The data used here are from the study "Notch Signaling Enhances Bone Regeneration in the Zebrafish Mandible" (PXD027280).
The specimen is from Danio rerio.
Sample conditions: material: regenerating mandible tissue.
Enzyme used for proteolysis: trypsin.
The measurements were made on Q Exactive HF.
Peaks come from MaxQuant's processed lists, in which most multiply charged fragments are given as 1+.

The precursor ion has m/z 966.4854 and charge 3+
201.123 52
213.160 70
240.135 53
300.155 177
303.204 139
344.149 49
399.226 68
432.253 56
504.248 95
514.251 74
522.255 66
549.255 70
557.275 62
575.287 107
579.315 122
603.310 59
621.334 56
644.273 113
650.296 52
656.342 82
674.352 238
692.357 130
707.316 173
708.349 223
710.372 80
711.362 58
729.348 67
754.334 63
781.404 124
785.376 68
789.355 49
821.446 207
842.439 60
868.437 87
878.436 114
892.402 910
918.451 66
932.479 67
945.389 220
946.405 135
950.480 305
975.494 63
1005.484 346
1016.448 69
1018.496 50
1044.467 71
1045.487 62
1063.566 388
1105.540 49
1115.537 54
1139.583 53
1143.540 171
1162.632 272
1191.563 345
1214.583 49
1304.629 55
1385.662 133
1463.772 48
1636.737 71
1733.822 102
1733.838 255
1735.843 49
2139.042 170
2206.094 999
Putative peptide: GTVTYVAPPGNYDVSDVVLELEFEGVK
Assignment confidence: 99%
Precursor error: -1.3 ppm
Explained intensity: 43%
Bond coverage: 13 of 26
Stretches of unproven order: G1-Y5, P8-V14, S15-D16, G25-K27
Labelled peaks: 201.12 is int. TV, 213.16 is int. VL, 240.14 is b3-18, 303.20 is y3, 432.25 is y4, 504.25 is b5-18, 522.26 is b5, 579.32 is y5, 603.31 is b6-18, 621.33 is b6, 644.27 is int. PPGNYD, 674.35 is b7-18, 692.36 is b7, 708.35 is y6, 821.45 is y7, 932.48 is y8-18, 950.48 is y8, 1063.57 is y9, 1162.63 is y10, 1463.77 is y13, 1636.74 is b16, 1735.84 is b17, 2206.09 is y20